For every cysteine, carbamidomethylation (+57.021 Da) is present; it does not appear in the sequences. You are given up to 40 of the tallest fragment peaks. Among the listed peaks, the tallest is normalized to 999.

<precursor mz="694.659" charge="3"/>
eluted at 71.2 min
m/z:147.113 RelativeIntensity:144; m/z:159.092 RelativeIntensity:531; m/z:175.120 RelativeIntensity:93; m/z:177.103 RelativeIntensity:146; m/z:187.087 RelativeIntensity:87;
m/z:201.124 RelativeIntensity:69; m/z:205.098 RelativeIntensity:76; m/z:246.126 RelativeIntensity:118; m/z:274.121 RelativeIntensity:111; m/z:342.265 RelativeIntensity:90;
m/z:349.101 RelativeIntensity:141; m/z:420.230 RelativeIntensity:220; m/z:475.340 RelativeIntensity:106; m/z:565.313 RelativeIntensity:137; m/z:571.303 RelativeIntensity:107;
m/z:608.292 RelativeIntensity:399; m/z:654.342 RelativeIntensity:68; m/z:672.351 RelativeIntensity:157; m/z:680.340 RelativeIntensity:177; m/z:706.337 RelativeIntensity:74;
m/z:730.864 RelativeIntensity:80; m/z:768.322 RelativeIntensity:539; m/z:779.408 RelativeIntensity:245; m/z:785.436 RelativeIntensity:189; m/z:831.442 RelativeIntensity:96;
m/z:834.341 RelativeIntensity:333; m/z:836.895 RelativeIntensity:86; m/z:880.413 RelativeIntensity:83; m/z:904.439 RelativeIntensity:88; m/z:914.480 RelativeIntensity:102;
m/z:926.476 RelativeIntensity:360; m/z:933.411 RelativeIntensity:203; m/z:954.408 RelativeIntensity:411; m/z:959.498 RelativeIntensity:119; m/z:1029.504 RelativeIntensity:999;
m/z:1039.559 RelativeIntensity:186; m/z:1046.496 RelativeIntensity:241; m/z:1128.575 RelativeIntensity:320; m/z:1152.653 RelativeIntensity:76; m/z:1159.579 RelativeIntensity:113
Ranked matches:
1. VRWETLEDVWCGMCLK | 0.99
Chemical formula: C91H140N24O26S3
Share of listed intensity explained: 58%
Cleavages seen: 10 of 15
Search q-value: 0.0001
Precursor neutral mass: 2080.955 Da
Stretches of unproven order: V1-E4, G12-M13, C14-L15
Matched peaks: y1 at 147.113; imm. W at 159.092; internal CL-CO at 246.126; internal CL at 274.121; internal CGM at 349.101; y3 at 420.230; b4 at 571.303; y5 at 608.292; b5-H2O at 654.342; b5 at 672.351; y6 at 768.322; b6 at 785.436; b7 at 914.480; y7 at 954.408; b8 at 1029.504; b9 at 1128.575

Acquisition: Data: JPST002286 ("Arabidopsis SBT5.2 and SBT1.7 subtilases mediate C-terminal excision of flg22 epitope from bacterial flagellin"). Conditions of this sample: organism: Arabidopsis thaliana; strain: Columbia; material: submerged culture medium; genotype: wild type; medium: B5 liquid medium with 1% sucrose; extract: Lys-C/trypsin digest. Proteins were digested with trypsin. MS instrument: Q Exactive | fragmentation: HCD.